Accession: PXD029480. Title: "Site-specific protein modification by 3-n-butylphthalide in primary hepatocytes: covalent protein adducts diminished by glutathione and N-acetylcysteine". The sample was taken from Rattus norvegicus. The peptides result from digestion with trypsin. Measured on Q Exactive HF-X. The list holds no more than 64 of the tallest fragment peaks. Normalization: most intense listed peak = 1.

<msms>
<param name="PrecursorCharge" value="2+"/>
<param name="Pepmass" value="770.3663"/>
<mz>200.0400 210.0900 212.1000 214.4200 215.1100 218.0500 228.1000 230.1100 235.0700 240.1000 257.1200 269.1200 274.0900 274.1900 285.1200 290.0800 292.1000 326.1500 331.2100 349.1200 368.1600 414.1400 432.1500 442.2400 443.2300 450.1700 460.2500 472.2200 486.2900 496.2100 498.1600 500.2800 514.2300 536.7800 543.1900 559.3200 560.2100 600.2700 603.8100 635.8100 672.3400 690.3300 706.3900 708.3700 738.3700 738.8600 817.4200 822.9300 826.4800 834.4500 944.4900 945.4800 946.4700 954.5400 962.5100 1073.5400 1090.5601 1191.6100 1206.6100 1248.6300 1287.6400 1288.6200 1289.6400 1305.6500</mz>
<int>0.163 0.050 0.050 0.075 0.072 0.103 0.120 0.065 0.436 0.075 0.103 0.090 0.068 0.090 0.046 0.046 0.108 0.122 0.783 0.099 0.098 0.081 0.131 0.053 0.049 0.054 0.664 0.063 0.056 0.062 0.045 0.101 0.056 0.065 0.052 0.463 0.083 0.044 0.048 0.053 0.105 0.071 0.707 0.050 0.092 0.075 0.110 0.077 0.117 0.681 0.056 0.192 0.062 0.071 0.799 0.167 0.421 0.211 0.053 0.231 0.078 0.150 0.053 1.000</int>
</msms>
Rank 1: SM(ox)GGTQQQFVEGVR
Confidence in the match: confident, 99%
Molecular formula: C63H102N20O23S | Calculated monoisotopic mass: 1538.7147 Da | Intensity explained: 77% | Cleavages seen: 11 of 13 | Protein: Catenin beta-1 (Ctnnb1, Q9WU82) | Residues: 552-565 | Taxon: Rattus norvegicus | Peptide ends: one end was not made by the enzyme | Order taken from the database: S1-M2, V13-R14
Fragment assignments: 228.10 is b3-CH4SO | 235.07 is b2 | 274.09 is b3-H2O | 274.19 is y2 | 285.12 is b4-CH4SO | 292.10 is b3 | 331.21 is y3 | 349.12 is b4 | 432.15 is b5-H2O | 442.24 is y4-H2O | 443.23 is y4-NH3 | 450.17 is b5 | 460.25 is y4 | 514.23 is b6-CH4SO | 536.78 is y9-H2O^2+ | 559.32 is y5 | 560.21 is b6-H2O | 706.39 is y6 | 738.37 is parent-CH4SO^2+ | 817.42 is y7-NH3 | 834.45 is y7 | 944.49 is y8-H2O | 945.48 is y8-NH3 | 962.51 is y8 | 1073.54 is y9-NH3 | 1090.56 is y9 | 1191.61 is y10 | 1248.63 is y11 | 1287.64 is y12-H2O | 1288.62 is y12-NH3 | 1305.65 is y12